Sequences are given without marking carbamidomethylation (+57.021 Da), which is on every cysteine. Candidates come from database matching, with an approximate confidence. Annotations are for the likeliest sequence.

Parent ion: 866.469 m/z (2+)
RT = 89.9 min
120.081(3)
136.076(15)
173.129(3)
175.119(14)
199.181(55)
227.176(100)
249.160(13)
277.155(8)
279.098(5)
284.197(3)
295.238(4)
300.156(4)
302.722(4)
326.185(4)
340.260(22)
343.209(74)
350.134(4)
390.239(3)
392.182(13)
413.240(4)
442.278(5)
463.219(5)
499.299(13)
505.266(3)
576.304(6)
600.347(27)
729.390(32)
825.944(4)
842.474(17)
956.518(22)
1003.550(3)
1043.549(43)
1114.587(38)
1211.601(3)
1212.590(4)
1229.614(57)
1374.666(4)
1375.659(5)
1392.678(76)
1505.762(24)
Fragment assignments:
175.119	y1
343.209	y3
842.474	y8
956.518	y9
1043.549	y10
1114.587	y11
1229.614	y12
1392.678	y13
1505.762	y14
227.176	b2
340.260	b3
326.185	y3-NH3
413.240	y8-NH3^2
1211.601	y12-H2O
1212.590	y12-NH3
1374.666	y13-H2O
1375.659	y13-NH3
600.347	b5-H2O
199.181	a2
249.160	internal IY-CO
277.155	internal IY
279.098	internal YD
350.134	internal YDA
390.239	internal LIY
392.182	internal IYD
463.219	internal IYDA
505.266	internal LIYD
136.076	imm(Y)
Best hit: LLIYDASNR[Deamidated]ATGIPAR [highly likely, 90%]
Elemental formula: C76H126N22O24 | Order taken from the database: R9-I13, P14-A15

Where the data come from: The specimen is from Homo sapiens. Conditions of this sample: material: saliva; clinical group: healthy; fraction: 8. Digestion of the proteins employed trypsin. Peptide fragmentation: HCD.